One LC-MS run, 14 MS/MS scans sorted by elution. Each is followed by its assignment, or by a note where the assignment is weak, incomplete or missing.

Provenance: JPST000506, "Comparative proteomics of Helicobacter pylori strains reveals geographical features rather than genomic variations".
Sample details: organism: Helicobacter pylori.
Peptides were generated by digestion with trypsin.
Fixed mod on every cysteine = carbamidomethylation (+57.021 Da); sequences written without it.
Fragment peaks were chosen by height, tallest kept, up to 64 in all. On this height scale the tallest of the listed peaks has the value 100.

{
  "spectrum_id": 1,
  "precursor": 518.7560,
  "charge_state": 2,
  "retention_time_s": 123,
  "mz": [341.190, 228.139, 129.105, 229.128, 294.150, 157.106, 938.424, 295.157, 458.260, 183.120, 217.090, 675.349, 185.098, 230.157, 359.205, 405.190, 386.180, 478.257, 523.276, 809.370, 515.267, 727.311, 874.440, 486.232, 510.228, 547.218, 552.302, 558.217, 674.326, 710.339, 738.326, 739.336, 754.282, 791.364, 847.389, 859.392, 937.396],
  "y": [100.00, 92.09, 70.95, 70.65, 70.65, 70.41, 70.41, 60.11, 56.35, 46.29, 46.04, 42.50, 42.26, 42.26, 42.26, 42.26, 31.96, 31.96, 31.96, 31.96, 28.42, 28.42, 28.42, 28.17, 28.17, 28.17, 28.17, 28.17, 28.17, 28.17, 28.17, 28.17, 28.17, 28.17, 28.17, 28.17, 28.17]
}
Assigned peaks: none made
Likeliest peptide: not identified

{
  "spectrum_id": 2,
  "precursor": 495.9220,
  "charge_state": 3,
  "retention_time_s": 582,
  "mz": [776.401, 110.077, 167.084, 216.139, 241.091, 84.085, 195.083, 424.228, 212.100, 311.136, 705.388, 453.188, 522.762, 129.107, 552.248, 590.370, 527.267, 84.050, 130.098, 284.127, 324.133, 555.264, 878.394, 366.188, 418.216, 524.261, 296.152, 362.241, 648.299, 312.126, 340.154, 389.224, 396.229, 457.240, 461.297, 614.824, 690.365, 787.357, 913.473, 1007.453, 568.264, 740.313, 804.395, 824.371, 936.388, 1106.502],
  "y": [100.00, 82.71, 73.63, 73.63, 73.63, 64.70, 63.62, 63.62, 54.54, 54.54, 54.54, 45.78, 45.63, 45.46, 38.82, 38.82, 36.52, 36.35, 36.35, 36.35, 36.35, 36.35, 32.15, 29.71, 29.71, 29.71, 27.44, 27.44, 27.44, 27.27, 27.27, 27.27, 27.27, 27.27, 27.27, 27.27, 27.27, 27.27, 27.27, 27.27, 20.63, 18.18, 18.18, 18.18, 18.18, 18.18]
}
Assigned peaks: 776.40 -> y7 | 311.14 -> b3-H2O | 705.39 -> y6 | 522.76 -> y9++ | 324.13 -> internal-HAD | 555.26 -> b5-H2O | 878.39 -> b8-H2O | 362.24 -> y3 | 457.24 -> y8++ | 614.82 -> y11++ | 913.47 -> y8 | 1106.50 -> b10-H2O
Likeliest peptide: QEALMHADEVSKK, 0.99
Modified residues: none | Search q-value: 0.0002

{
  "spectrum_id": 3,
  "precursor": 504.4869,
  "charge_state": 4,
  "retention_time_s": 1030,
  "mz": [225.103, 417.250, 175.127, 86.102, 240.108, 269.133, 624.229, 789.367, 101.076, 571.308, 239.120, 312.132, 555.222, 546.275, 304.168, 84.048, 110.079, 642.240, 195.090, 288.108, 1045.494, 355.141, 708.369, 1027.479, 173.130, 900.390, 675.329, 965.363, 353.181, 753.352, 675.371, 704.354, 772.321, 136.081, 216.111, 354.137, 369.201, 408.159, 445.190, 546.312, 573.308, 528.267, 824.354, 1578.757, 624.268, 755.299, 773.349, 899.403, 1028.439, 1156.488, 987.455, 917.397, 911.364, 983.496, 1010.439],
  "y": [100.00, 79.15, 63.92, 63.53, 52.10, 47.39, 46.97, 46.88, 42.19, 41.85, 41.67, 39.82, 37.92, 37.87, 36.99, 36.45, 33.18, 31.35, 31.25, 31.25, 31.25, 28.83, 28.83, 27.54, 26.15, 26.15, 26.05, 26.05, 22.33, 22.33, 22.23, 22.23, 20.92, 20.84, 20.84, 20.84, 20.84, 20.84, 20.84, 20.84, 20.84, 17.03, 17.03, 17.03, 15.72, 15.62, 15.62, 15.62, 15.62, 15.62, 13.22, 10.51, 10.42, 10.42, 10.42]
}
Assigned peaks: 417.25 -> y3 | 624.23 -> b6-H2O | 789.37 -> y6 | 312.13 -> b3 | 555.22 -> b5 | 642.24 -> b6 | 1045.49 -> y8 | 1027.48 -> y8-H2O | 900.39 -> y7-NH3 | 675.33 -> y5 | 408.16 -> b4-H2O | 528.27 -> y4-H2O | 824.35 -> b8-H2O
Likeliest peptide: SHSNESLSQQQNEEIER, 0.90
Modified residues: none | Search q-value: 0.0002 | Protein's organism: Helicobacter pylori

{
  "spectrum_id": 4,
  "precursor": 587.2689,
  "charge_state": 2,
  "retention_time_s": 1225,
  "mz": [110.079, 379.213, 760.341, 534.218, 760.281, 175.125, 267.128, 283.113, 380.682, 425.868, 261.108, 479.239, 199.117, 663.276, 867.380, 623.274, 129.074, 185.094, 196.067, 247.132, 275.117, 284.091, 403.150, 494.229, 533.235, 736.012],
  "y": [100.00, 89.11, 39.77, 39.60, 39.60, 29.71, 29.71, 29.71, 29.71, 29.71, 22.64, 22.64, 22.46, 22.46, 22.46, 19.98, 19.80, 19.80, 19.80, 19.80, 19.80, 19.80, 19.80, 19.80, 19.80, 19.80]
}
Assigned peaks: 379.21 -> y3 | 760.34 -> y6 | 267.13 -> b5-H2O++ | 663.28 -> b6-NH3 | 623.27 -> y5 | 284.09 -> b3-NH3 | 494.23 -> y4
Likeliest peptide: QGDLHEDGFR, 0.90
Modified residues: none | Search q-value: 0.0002

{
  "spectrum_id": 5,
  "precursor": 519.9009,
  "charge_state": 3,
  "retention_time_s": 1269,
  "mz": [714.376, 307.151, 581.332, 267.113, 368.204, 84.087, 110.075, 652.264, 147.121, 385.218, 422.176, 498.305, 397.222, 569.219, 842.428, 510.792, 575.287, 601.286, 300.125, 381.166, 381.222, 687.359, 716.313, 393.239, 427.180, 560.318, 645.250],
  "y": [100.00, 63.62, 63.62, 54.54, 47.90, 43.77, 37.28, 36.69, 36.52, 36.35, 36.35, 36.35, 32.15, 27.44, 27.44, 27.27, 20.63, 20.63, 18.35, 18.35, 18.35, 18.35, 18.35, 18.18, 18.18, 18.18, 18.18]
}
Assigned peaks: 714.38 -> b6 | 581.33 -> b5-H2O | 385.22 -> b3 | 422.18 -> y3 | 498.31 -> b4 | 842.43 -> b8
Likeliest peptide: LRDLTDAGM[+15.9949]M[+15.9949]DCK, 0.90
Modified residues: oxidation on M9 and oxidation on M10 | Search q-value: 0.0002 | Protein's organism: Helicobacter pylori

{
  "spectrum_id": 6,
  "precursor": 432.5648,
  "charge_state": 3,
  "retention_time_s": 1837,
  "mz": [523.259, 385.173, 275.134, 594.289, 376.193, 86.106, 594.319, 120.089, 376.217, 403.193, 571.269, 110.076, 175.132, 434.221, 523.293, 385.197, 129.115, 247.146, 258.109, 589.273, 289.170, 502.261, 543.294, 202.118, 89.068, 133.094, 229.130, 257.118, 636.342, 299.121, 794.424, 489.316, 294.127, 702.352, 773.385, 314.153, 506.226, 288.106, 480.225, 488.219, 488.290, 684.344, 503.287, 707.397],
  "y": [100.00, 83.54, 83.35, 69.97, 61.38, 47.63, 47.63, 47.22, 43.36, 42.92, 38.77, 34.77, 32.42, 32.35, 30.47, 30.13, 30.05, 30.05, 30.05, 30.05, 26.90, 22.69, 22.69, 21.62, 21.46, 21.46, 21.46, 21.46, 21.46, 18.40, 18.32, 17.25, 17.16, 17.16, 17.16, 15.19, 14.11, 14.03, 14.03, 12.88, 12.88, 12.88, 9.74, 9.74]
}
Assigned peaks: 523.26 -> y5 | 385.17 -> b3-H2O | 594.29 -> y6 | 376.19 -> y4 | 571.27 -> b5-H2O | 129.12 -> R immonium | 589.27 -> b5 | 502.26 -> b4 | 257.12 -> b2-H2O | 794.42 -> y8 | 506.23 -> y5-NH3 | 707.40 -> y7
Likeliest peptide: HHQVSIAFSGGR, 0.90
Modified residues: none | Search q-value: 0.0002 | Protein's organism: Helicobacter pylori

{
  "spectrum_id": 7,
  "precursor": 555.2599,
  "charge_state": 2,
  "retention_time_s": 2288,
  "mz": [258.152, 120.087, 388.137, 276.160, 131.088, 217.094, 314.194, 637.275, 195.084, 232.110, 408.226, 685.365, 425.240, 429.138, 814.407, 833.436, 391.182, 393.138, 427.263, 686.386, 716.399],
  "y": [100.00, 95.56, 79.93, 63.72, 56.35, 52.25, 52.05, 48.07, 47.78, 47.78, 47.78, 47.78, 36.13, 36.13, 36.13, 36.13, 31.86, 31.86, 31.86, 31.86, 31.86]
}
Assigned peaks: 276.16 -> y2 | 833.44 -> y7 | 391.18 -> y3
Likeliest peptide: EM[+15.9949]SELLDEK, 0.90
Modified residues: oxidation on M2 | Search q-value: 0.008

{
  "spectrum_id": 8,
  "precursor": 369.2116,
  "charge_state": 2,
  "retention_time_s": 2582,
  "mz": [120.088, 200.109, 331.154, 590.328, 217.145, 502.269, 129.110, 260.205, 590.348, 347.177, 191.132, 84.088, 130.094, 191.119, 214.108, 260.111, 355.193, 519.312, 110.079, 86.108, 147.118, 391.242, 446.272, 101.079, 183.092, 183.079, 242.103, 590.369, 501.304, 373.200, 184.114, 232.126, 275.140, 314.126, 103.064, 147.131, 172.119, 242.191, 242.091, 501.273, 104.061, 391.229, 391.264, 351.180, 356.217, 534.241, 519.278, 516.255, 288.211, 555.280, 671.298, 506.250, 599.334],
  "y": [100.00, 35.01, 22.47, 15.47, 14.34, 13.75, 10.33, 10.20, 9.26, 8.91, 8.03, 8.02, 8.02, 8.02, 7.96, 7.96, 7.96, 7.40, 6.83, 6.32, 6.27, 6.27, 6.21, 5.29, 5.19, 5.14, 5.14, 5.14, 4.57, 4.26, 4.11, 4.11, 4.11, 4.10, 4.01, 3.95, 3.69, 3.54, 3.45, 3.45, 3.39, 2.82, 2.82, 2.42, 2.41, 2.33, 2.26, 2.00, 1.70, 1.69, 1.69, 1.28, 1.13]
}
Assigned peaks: none made
Likeliest peptide: no peptide assigned

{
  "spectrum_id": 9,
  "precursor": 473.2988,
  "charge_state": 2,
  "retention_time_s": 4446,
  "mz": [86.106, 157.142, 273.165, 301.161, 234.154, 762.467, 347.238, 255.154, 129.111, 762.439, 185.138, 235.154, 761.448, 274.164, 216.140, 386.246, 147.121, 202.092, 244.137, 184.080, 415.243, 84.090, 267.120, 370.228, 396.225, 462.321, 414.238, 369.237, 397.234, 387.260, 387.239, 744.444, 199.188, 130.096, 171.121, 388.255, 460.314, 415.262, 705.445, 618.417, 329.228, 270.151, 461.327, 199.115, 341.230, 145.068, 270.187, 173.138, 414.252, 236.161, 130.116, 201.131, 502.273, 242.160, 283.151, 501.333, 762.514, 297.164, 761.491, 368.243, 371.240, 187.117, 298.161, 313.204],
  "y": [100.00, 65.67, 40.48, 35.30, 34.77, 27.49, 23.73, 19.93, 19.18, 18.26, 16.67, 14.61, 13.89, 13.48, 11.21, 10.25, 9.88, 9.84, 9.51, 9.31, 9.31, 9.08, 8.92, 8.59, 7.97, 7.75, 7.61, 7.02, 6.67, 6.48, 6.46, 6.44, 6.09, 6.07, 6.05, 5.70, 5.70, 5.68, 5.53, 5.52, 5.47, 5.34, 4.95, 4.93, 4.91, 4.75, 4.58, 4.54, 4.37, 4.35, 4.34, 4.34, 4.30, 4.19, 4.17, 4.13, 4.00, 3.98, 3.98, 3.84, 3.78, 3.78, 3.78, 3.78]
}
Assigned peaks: none made
Likeliest peptide: unidentified

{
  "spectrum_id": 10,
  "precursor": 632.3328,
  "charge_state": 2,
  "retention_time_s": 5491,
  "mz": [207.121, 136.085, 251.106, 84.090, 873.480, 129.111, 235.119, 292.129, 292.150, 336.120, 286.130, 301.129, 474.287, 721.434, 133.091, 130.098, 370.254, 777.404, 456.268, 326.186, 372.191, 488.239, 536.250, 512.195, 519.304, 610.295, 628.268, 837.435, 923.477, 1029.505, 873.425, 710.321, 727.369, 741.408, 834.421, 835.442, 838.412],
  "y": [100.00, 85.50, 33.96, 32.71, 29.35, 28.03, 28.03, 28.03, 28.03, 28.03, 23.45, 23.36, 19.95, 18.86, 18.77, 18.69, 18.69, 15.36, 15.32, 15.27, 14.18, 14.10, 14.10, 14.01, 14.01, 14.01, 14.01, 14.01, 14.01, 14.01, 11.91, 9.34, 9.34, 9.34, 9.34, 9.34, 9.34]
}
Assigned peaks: none made
Likeliest peptide: unassigned

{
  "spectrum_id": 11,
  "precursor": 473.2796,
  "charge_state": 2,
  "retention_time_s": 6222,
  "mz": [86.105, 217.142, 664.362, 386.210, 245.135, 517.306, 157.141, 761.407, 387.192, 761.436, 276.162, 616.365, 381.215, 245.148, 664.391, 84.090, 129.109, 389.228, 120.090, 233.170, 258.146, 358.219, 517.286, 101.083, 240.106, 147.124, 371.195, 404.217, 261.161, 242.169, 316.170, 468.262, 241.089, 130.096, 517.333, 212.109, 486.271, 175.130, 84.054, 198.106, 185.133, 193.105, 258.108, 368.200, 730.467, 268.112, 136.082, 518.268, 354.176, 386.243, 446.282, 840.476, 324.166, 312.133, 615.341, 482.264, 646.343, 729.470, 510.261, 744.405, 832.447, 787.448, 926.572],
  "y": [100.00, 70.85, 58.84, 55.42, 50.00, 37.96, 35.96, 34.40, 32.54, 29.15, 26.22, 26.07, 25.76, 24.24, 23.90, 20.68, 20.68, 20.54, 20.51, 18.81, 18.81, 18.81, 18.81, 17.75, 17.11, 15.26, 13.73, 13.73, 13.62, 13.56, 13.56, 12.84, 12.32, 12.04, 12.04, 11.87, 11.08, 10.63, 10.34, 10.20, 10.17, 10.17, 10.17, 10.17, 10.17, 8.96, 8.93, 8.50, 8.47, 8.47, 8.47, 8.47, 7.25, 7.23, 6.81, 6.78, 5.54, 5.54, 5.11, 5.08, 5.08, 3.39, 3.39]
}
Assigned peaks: 664.36 -> y5 | 386.21 -> y3-H2O | 517.31 -> y4 | 761.41 -> y6 | 387.19 -> y3-NH3 | 381.22 -> y6++ | 258.15 -> y2-H2O | 371.20 -> internal-LQE | 404.22 -> y3 | 486.27 -> internal-PFLQ | 744.41 -> y6-NH3 | 832.45 -> y7
Likeliest peptide: IAPFLQEK, 0.85
Modified residues: none | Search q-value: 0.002 | Protein's organism: Helicobacter pylori

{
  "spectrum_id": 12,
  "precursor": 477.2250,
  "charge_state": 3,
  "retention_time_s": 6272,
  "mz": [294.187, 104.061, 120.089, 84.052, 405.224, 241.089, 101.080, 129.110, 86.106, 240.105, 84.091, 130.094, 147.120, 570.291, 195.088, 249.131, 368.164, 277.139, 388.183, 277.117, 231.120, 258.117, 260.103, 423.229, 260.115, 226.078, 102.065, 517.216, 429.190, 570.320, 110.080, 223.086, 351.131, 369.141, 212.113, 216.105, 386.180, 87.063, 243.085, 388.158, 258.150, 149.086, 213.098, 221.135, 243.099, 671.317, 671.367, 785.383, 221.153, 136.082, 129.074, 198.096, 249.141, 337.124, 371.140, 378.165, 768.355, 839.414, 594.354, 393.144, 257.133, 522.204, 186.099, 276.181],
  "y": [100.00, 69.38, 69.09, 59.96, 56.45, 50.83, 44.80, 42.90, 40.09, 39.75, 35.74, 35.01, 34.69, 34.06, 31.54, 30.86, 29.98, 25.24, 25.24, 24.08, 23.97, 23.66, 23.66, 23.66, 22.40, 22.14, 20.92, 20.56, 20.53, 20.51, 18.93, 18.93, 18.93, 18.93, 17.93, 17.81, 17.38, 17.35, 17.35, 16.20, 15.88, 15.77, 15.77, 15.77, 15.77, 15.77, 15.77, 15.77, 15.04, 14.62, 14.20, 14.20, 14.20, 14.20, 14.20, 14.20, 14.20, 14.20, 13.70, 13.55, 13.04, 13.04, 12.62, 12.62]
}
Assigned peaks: 570.29 -> y4 | 277.14 -> y4-NH3++ | 260.10 -> b2 | 423.23 -> y3 | 517.22 -> b4 | 212.11 -> y3++ | 243.09 -> b2-NH3 | 388.16 -> b3 | 785.38 -> y6 | 371.14 -> b3-NH3 | 768.36 -> y6-NH3
Likeliest peptide: MQQEQNTFEFK, 0.90
Modified residues: none | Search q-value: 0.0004

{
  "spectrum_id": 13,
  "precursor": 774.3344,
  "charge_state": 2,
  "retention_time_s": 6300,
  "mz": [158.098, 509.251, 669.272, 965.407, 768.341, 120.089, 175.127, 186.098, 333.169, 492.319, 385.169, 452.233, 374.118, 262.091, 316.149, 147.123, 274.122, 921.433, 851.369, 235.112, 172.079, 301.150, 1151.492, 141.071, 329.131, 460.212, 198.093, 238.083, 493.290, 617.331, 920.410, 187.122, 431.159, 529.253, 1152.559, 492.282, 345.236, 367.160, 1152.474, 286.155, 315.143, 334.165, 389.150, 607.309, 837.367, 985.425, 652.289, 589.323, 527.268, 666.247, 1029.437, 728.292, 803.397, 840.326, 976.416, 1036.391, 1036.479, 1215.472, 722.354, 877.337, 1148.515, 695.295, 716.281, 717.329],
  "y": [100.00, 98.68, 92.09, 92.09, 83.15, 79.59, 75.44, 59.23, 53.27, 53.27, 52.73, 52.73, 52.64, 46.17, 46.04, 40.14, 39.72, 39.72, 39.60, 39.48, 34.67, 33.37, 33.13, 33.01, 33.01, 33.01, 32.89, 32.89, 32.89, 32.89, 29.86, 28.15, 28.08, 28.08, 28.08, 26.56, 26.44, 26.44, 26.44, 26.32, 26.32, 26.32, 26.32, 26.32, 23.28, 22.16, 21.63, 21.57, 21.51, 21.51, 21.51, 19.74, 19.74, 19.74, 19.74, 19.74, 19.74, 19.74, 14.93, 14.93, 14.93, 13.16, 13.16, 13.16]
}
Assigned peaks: none made
Likeliest peptide: no peptide assigned

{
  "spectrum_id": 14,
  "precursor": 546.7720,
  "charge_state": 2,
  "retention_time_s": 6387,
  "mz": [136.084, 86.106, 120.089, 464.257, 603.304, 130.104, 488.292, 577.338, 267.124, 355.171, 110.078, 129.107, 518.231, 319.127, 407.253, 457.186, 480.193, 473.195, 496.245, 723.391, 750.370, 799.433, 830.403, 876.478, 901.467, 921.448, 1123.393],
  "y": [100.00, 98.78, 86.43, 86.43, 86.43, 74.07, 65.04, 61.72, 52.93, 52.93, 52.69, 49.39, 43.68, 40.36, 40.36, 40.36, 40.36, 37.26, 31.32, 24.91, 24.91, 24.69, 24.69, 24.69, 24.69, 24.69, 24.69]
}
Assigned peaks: none made
Likeliest peptide: none found